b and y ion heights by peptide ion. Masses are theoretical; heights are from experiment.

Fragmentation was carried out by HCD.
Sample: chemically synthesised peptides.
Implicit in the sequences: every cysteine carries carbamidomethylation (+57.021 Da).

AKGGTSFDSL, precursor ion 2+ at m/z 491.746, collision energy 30
- 132.102 [82.0] <y(1)>
- 200.139 [25.0] <b(2)>
- 219.134 [100.0] <y(2)>
- 257.161 [2.0] <b(3)>
- 314.182 [3.0] <b(4)>
- 334.161 [6.0] <y(3)>
- 382.682 [11.0] <b(8)^2+>
- 415.230 [8.0] <b(5)>
- 426.198 [9.0] <b(9)^2+>
- 481.229 [2.0] <y(4)>
- 502.262 [17.0] <b(6)>
- 568.261 [2.0] <y(5)>
- 649.330 [28.0] <b(7)>
- 764.357 [87.0] <b(8)>
- 783.352 [3.0] <y(8)>
- 851.389 [52.0] <b(9)>
- 911.447 [3.0] <y(9)>

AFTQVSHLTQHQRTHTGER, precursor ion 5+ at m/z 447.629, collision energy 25
- 175.119 [3.6] <y(1)>
- 219.113 [25.0] <b(2)>
- 374.523 [3.6] <y(9)^3+>
- 462.231 [3.6] <y(4)>
- 488.587 [14.3] <y(12)^3+>
- 492.752 [12.5] <y(8)^2+>
- 493.259 [8.9] <b(9)^2+>
- 534.273 [33.9] <y(13)^3+>
- 547.287 [3.6] <b(5)>
- 561.282 [12.5] <y(9)^2+>
- 563.284 [71.4] <y(14)^3+>
- 596.307 [100.0] <y(15)^3+>
- 625.311 [5.4] <y(10)^2+>
- 625.817 [3.6] <b(11)^2+>
- 638.993 [25.0] <y(16)^3+>
- 672.675 [5.4] <y(17)^3+>
- 675.835 [21.4] <y(11)^2+>
- 732.377 [14.3] <y(12)^2+>
- 844.422 [3.6] <y(14)^2+>

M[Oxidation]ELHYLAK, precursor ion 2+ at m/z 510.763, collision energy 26
- 147.113 [75.0] <y(1)>
- 218.150 [66.0] <y(2)>
- 277.085 [47.0] <b(2)>
- 331.234 [56.0] <y(3)>
- 372.724 [11.0] <y(6)^2+>
- 390.169 [36.0] <b(3)>
- 494.297 [59.0] <y(4)>
- 527.228 [36.0] <b(4)>
- 631.356 [100.0] <y(5)>
- 690.292 [34.0] <b(5)>
- 744.440 [96.0] <y(6)>
- 803.376 [32.0] <b(6)>
- 873.483 [23.0] <y(7)>
- 874.413 [40.0] <b(7)>

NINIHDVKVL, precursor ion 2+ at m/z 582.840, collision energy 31
- 228.134 [72.0] <b(2)>
- 231.170 [55.0] <y(2)>
- 342.177 [45.0] <b(3)>
- 455.261 [18.0] <b(4)>
- 458.334 [28.0] <y(4)>
- 517.293 [55.0] <b(9)^2+>
- 592.320 [20.0] <b(5)>
- 710.420 [35.0] <y(6)>
- 806.416 [100.0] <b(7)>
- 934.510 [31.0] <b(8)>
- 937.547 [54.0] <y(8)>